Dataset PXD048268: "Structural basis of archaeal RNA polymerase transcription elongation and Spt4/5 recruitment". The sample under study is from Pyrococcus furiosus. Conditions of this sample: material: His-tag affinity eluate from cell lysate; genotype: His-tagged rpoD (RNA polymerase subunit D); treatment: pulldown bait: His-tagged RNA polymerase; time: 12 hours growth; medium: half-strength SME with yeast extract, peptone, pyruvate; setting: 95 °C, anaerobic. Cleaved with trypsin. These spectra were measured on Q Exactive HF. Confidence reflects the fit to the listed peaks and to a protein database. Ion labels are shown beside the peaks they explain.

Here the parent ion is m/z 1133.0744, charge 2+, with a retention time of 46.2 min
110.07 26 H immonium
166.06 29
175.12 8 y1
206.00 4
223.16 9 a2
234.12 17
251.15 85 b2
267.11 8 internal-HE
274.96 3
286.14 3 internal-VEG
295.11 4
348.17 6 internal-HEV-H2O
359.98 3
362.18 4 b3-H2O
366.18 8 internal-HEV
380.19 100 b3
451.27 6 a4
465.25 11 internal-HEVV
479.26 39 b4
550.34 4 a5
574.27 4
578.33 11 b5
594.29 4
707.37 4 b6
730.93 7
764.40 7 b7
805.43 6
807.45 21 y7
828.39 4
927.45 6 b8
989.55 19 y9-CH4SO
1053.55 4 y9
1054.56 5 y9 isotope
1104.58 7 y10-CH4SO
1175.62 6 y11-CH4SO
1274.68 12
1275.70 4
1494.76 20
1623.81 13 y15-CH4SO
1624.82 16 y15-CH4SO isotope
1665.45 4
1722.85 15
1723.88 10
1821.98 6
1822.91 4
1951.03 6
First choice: IHEVVEGYVADVM(ox)PFGAFIR
Confidence: 99%
Modifications: oxidation on M13; Formula: C105H157N25O29S; Mass error: +1.9 ppm; Intensity explained: 72%; Bond coverage: 10 of 19; From protein: DNA-directed RNA polymerase subunit Rpo7 (rpo7, Q8U439); Residues: 81-100; Taxon: Pyrococcus furiosus; Neutral mass: 2264.134 Da; Order taken from the database: I1-H2, V9-D11, V12-M13, P14-I19